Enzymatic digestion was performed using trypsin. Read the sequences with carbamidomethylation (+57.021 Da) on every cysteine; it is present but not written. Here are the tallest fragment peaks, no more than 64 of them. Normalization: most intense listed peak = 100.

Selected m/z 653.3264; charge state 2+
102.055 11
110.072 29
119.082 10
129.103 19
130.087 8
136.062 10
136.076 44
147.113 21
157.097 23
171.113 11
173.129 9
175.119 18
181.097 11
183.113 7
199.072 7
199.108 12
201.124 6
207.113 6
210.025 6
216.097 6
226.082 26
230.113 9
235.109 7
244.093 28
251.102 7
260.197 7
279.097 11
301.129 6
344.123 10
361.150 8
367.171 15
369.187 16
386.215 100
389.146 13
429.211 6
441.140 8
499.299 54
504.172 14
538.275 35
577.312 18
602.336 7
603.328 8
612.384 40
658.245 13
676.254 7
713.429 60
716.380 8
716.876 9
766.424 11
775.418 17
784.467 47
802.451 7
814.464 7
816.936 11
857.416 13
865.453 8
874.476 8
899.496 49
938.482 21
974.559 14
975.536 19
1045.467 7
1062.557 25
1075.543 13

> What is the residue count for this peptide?
Its length is 11 residues.

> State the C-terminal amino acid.
Arginine (R)

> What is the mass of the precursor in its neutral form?
M = (m/z − 1.00728) × 2 = 1304.638 Da.

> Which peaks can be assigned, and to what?
y3 (386.215) | y6 (713.429) | y4 (499.299) | y8 (899.496) | y7 (784.467) | imm Y (136.076) | y5 (612.384) | b2 (244.093) | b2-H2O (226.082) | y9 (1062.557) | y1 (175.119) | y3-NH3 (369.187) | b4-H2O (504.172) | b3-H2O (389.146) | int. YD (279.097) | a1 (102.055) | b6-H2O (676.254) | int. YD-CO (251.102) | a2 (216.097)

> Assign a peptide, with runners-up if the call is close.
1. ENYDATIIPNR (0.99)

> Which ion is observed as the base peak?
m/z 386.215 is y3: the last 3 residues (PNR), charge 1+.